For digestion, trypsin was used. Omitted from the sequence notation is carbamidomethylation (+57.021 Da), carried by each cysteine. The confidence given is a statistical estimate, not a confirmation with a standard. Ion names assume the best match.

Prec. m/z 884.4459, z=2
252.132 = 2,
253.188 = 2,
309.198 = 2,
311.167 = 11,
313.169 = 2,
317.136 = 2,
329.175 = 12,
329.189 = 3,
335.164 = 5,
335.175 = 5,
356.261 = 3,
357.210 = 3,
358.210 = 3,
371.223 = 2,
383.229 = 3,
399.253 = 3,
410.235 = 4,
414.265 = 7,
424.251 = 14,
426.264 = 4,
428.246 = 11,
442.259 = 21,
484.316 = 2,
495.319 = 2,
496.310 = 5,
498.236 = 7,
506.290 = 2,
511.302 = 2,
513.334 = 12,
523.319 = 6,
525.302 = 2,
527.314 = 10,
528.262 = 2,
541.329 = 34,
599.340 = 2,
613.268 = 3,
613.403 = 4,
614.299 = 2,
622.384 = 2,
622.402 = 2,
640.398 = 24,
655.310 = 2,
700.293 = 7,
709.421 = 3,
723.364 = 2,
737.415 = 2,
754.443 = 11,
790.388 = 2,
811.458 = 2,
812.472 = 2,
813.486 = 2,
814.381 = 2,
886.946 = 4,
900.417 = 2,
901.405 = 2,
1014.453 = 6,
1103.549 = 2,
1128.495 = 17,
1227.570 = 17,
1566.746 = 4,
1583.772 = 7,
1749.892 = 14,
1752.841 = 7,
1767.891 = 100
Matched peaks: 335.175 -> y3, 498.236 -> y4, 613.268 -> y5, 700.293 -> y6, 900.417 -> y8, 1014.453 -> y10, 1128.495 -> y11, 1227.570 -> y12, 614.299 -> y12++, 1583.772 -> y16, 442.259 -> b5, 541.329 -> b6, 640.398 -> b7, 754.443 -> b8, 811.458 -> b9, 655.310 -> y13-NH3++, 1566.746 -> y16-NH3, 311.167 -> b4-H2O, 424.251 -> b5-H2O, 523.319 -> b6-H2O, 622.384 -> b7-H2O, 737.415 -> b8-NH3, 513.334 -> a6, 1767.891 -> parent, 357.210 -> internal GSLV
Best match: AIGSLVVNGGSISDYMGK
Certainty: 0.99
Modifications: none; Molecular formula: C76H126N20O26S; Calculated mass: 1766.8873 Da; Precursor mass error: -5.7 ppm; Bonds covered: 11 of 17; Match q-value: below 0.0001; Observed mass: 1766.877 Da; Order not fixed by the main ion series: A1-I2, G3-L5, S11-I12, M16-K18